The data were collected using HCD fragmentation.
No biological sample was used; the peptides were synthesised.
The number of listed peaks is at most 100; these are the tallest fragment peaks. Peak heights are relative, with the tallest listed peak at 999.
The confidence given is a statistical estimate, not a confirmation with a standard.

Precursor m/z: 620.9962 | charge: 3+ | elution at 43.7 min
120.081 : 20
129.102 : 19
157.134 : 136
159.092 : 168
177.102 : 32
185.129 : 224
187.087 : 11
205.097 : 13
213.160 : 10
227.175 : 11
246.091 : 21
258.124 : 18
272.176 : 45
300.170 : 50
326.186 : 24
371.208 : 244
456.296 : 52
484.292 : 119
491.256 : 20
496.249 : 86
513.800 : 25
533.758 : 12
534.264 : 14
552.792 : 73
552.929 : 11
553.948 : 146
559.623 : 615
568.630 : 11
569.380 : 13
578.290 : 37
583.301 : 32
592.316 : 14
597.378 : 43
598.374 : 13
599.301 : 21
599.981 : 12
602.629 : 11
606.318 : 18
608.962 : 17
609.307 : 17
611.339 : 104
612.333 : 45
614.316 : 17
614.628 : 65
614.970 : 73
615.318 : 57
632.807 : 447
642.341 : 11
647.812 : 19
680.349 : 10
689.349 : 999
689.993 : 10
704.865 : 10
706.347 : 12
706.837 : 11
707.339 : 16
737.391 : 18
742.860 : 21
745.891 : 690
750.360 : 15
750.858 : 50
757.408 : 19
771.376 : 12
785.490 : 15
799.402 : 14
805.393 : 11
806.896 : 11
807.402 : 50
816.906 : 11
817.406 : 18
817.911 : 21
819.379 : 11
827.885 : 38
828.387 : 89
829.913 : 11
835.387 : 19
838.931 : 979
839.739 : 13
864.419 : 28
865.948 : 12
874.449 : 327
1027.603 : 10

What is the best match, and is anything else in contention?
IAWLLC[+57.0215]LREQSTSQR, near certain, 99%

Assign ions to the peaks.
689.349 [y11++]; 838.931 [y13++]; 745.891 [y12++]; 559.623 [y13+++]; 632.807 [y10++]; 874.449 [y14++]; 371.208 [b3]; 185.129 [b2]; 159.092 [Imm-W]; 157.134 [a2]; 484.292 [b4]; 496.249 [y8++]; 552.792 [y9++]; 615.318 [p-NH3+++]; 456.296 [a4]; 300.170 [internal-WL]; 272.176 [internal-WL-CO]; 597.378 [b5]; 578.290 [y5]; 583.301 [y14+++]; 513.800 [b8++]; 491.256 [y4]; 835.387 [y7]; 757.408 [b6]; 258.124 [internal-AW]; 569.380 [a5]; 706.347 [y6]; 227.175 [internal-LL]; 680.349 [y11-H2O++]